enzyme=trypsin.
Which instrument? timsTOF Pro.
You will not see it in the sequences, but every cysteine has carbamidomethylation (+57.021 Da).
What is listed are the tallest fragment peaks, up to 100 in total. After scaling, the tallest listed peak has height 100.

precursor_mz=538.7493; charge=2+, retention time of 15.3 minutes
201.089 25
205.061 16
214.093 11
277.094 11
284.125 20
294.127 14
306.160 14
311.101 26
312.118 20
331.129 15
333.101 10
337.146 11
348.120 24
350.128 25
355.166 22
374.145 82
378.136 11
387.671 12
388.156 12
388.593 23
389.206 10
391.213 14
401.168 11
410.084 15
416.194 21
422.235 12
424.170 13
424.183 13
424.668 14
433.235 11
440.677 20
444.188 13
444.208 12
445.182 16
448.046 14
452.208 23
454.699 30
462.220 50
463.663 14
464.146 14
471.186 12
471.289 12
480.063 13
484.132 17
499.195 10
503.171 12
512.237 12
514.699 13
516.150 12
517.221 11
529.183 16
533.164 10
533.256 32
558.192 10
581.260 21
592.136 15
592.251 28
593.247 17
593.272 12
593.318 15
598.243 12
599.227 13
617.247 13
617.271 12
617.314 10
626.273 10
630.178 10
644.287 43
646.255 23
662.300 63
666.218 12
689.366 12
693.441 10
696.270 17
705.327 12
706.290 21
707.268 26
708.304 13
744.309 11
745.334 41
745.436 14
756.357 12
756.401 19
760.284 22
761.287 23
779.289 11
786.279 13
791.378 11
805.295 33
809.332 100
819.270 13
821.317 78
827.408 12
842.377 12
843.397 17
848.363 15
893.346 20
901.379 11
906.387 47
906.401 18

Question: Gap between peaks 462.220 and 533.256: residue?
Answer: Taking the difference yields 71.036, in agreement with alanine (A), residue mass 71.037.

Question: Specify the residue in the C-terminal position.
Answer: K, that is, lysine.

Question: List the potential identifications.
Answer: GLPM[Oxidation]EAAEDK [high]

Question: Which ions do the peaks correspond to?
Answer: y4-H2O (444.208), y8-NH3^2 (445.182), y4 (462.220), y5 (533.256), y6-H2O (644.287), y6 (662.300), y7-CH4SO (745.334), y7 (809.332), y8 (906.387)